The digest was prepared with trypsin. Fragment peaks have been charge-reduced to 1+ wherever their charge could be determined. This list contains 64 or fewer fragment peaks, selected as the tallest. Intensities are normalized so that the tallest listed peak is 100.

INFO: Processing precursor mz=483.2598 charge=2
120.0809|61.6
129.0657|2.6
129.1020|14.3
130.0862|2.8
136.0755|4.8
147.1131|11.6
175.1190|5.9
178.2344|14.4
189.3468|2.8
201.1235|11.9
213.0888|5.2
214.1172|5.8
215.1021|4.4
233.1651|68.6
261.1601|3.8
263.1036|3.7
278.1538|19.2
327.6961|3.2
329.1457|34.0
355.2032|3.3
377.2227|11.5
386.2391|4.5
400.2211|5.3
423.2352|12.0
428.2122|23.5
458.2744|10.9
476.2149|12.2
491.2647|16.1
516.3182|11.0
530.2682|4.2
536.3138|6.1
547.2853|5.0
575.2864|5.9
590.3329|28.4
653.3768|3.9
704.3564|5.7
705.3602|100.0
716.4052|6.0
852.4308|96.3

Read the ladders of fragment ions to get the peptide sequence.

Charge 2+ and m/z 483.2598 put the neutral mass of the precursor at 964.505 Da.

Take water plus a proton (19.018) as the start and read the y series from the C-terminus:
y1 147.1131: +128.0953 = K
y2 278.1538: +131.0407 = M
y3 377.2227: +99.0689 = V
y4 491.2647: +114.0420 = N
y5 590.3329: +99.0682 = V
y6 705.3602: +115.0273 = D
y7 852.4308: +147.0706 = F
Between the last y ion and the whole peptide (MH+): 113.08 = L/I

The spectrum is assigned to IFDVNVMK, calculated mass 964.505 Da. The masses do not tell L from I, so that choice is not read from the ladders.

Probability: 0.99
Assigned peaks:
120.0809  Imm-F
129.1020  y1-H2O
130.0862  y1-NH3
147.1131  y1
214.1172  internal-VN
215.1021  internal-DV
233.1651  a2
261.1601  b2
263.1036  internal-FD
278.1538  y2
329.1457  internal-DVN
377.2227  y3
428.2122  internal-DVNV
476.2149  internal-FDVN
491.2647  y4
590.3329  y5
705.3602  y6
852.4308  y7